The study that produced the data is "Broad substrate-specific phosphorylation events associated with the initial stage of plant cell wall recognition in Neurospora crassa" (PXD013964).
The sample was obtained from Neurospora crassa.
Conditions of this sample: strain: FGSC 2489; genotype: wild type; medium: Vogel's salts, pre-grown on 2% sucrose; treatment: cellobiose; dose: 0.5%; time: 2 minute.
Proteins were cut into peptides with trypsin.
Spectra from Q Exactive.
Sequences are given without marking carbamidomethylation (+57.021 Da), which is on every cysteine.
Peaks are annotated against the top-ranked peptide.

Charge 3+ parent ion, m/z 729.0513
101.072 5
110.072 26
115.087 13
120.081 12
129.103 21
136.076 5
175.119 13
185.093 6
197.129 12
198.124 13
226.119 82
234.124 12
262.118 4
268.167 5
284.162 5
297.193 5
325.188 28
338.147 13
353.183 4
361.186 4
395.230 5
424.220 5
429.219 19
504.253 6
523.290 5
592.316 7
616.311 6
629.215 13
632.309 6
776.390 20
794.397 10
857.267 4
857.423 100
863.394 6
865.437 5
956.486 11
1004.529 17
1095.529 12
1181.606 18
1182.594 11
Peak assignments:
101.072,immonium Q
175.119,y1
185.093,int. PS
197.129,b2
198.124,int. PQ-CO
226.119,int. PQ
284.162,b3
325.188,int. PQV
353.183,int. PSPA
395.230,int. PSPI
424.220,int. PSPAA
429.219,y8++
504.253,y5
523.290,b6
592.316,b7-H2O
632.309,y6
776.390,b9-H2O
794.397,b9
857.423,y8
956.486,y9
1004.529,b11
1181.606,y11
Shortlist:
#1 VPSPAASPSPIPQVPQQSGGQR, 90%
Modified residues: none; Formula: C94H153N29O31; Matched intensity: 69%; Backbone bonds with an ion: 10 of 21; Organism: Neurospora crassa